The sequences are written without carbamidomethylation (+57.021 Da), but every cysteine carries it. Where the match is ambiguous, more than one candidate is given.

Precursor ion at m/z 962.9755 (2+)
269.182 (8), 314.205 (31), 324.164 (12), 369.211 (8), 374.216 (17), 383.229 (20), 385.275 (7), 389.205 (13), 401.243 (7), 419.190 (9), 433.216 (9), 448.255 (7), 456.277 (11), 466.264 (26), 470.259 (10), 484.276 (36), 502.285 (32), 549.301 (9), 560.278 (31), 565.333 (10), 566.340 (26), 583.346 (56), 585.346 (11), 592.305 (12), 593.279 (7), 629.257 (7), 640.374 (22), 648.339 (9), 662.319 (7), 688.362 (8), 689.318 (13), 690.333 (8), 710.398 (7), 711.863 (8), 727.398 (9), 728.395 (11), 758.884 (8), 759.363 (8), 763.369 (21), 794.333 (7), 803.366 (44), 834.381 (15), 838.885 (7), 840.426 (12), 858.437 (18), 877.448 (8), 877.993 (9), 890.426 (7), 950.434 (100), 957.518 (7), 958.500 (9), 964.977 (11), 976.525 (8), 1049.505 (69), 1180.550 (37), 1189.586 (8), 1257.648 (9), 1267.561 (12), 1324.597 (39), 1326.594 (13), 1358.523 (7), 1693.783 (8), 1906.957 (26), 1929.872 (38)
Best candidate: TLVSTVGSMVFNEGEAQR
Assignment confidence: 99%
Other contenders: none found
Molecular formula: C81H133N23O29S
Calculated mass: 1923.9360 Da
Share of listed intensity explained: 55%
Bonds covered: 12 of 17
Source protein: Ribosome-binding protein 1 (RRBP1, Q9P2E9)
Position in protein: 652-669
Observed mass: 1923.936 Da
Labelled peaks:
m/z 314.21: b3
m/z 374.22: y3
m/z 383.23: b4-18
m/z 401.24: b4
m/z 484.28: b5-18
m/z 502.29: b5
m/z 560.28: y5
m/z 583.35: b6-18
m/z 640.37: b7-18
m/z 689.32: y6
m/z 727.40: b8-18
m/z 803.37: y7
m/z 858.44: b9-18
m/z 950.43: y8
m/z 957.52: b10-18
m/z 1049.51: y9
m/z 1180.55: y10
m/z 1267.56: y11
m/z 1324.60: y12
m/z 1693.78: y16-17

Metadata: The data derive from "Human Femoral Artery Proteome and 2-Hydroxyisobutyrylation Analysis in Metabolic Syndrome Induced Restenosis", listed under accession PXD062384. The material is from Homo sapiens. The digesting enzyme was trypsin. Instrument | timsTOF Pro. Charge deconvolution was applied to those fragments whose charge was readable.